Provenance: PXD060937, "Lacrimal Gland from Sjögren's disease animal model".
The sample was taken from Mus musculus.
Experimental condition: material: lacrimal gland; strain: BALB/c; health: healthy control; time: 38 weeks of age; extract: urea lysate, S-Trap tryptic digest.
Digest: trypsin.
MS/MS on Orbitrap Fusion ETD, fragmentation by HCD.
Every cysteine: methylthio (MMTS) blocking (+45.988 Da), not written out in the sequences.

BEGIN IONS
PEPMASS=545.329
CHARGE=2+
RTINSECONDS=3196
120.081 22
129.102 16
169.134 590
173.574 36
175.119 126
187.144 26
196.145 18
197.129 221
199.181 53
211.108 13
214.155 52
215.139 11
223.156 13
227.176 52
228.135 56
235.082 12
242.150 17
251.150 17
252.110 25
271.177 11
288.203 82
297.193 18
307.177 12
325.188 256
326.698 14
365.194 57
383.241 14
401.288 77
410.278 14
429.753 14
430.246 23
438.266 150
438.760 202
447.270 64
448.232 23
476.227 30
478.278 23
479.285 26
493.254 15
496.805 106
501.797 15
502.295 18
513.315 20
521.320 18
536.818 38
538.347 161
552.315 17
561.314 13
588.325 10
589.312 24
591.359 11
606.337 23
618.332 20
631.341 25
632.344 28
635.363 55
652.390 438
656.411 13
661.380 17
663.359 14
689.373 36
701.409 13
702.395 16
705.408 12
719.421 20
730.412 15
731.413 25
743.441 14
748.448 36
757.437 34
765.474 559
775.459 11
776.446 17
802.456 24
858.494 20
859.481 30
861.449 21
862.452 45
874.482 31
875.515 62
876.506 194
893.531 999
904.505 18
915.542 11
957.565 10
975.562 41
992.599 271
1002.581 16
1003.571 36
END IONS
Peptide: PVQINHILR (prob. 99%)
Modified residues: none
Theoretical neutral mass: 1088.6455 Da
Share of listed intensity explained: 81%
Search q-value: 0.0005
Protein's organism: Mus musculus
Termini: one end was not made by the enzyme
Order not shown by the fragments: none
Interpreted peaks: 169.134 = a2+, 175.119 = y1+, 197.129 = b2+, 199.181 = internal IL-CO, 214.155 = internal QI-CO, 223.156 = internal HI-CO, 227.176 = internal IL, 228.135 = internal VQ, 242.150 = internal QI, 251.150 = internal HI, 252.110 = internal NH, 271.177 = y2-NH3+, 288.203 = y2+, 297.193 = a3+, 307.177 = b3-H2O+, 325.188 = b3+, 326.698 = y5++, 365.194 = internal INH, 383.241 = y6++, 401.288 = y3+, 438.760 = y7-NH3++, 447.270 = y7++, 478.278 = internal INHI, 493.254 = internal QINH, 496.805 = y8++, 521.320 = y4-NH3+, 536.818 = precursor-NH3++, 538.347 = y4+, 552.315 = b5+, 635.363 = y5-NH3+, 652.390 = y5+, 661.380 = a6+, 689.373 = b6+, 748.448 = y6-NH3+, 765.474 = y6+, 802.456 = b7+, 876.506 = y7-NH3+, 893.531 = y7+, 915.542 = b8+, 992.599 = y8+